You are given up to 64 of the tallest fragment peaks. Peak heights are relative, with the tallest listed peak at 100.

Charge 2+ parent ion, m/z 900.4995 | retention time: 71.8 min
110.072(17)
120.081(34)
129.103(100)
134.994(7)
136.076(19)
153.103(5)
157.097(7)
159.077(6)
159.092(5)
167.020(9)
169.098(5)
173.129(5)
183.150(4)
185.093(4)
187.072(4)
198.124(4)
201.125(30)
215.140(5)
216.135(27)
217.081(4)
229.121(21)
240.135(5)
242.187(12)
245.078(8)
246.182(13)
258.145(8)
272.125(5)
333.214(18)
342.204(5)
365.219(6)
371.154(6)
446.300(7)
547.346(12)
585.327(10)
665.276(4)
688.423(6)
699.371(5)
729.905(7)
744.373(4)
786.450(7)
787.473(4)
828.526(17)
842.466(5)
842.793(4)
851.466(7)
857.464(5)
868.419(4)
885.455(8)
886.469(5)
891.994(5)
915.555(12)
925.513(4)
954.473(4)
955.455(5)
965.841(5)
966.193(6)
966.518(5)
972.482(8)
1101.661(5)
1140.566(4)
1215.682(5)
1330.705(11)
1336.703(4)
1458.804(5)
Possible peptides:
  DILKDNWSPALTISKV, 99%
Chemical formula: C82H134N20O25
Monoisotopic mass: 1798.9829 Da
Precursor error: +0.9 ppm
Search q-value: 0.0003
Interpreted peaks:
imm(W): 159.092
a2: 201.125
b2: 229.121
y2: 246.182
y3: 333.214
b3: 342.204
y4: 446.300
y5: 547.346
b5: 585.327
b6: 699.371
y13++: 729.905
y14++: 786.450
y8: 828.526
b7-NH3: 868.419
b7: 885.455
parent-NH3++: 891.994
y9: 915.555
b8-H2O: 954.473
b8-NH3: 955.455
b8: 972.482
b10: 1140.566
y11: 1215.682
y12: 1330.705
b12-H2O: 1336.703
y13: 1458.804

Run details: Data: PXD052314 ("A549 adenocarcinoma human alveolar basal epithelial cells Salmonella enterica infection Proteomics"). Species listed for the study: Escherichia coli and Homo sapiens. Experimental condition: strain: A549; material: cells. The samples were not digested with a protease. Instrument: Orbitrap Exploris 480; fragmentation: HCD.